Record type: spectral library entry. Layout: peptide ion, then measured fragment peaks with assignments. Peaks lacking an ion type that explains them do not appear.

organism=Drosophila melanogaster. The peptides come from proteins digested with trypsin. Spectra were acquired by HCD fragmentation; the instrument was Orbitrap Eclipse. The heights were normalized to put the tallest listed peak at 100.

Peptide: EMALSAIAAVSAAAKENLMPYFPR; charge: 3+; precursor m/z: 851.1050
173.128 14 internal LS-CO
175.119 24 y1+
185.128 16 internal AL
187.107 31 internal VS
201.123 24 internal LS
214.119 15 internal AAA
228.134 14 internal NL
233.095 45 a2+
242.150 14 internal AAV
256.166 13 internal AIA
261.091 37 b2+
272.160 14 internal ALS
272.173 21 y2+
283.140 30 y4-NH3++
314.117 26 b3-H2O+
332.127 43 b3+
343.197 18 internal ALSA
427.200 18 b4-H2O+
679.355 100 y5+
810.394 33 y6+
847.445 38 y15++
882.958 24 y16++
918.475 41 y17++
923.479 13 y7+
975.016 31 y18++
1010.541 26 y19++
1037.525 27 y8+
1054.051 66 y20++
1110.593 20 y21++
1146.112 15 y22++
1146.615 26 y22++ isotope
1166.564 42 y9+
1294.661 44 y10+
1365.699 37 y11+
1436.737 30 y12+
1437.734 42 y12+ isotope
1507.765 27 y13+
1594.799 50 y14+
1693.874 18 y15+
1835.930 14 y17+
Confidence: almost certain, 99%

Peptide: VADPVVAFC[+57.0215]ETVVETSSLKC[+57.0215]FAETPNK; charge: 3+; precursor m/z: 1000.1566
171.113 63 b2+
244.129 23 y2-NH3+
270.181 37 internal VVA
286.140 55 b3+
296.197 100 internal PVV
312.155 62 internal DPV
358.209 85 y3+
367.235 31 internal PVVA
383.193 37 b4+
411.224 30 internal DPVV
459.255 43 y4+
482.261 66 b5+
588.296 28 y5+
966.433 38 y8+
1094.539 28 y9+
1100.508 21 y19++
1101.013 40 y19++ isotope
1174.051 32 y20++
1174.551 57 y20++ isotope
1209.568 65 y21++
1259.098 34 y22++
1259.598 59 y22++ isotope
1482.724 46 y13+
1611.763 44 y14+
1612.768 50 y14+ isotope
1710.830 60 y15+
1711.840 75 y15+ isotope
Confidence: almost certain, 99%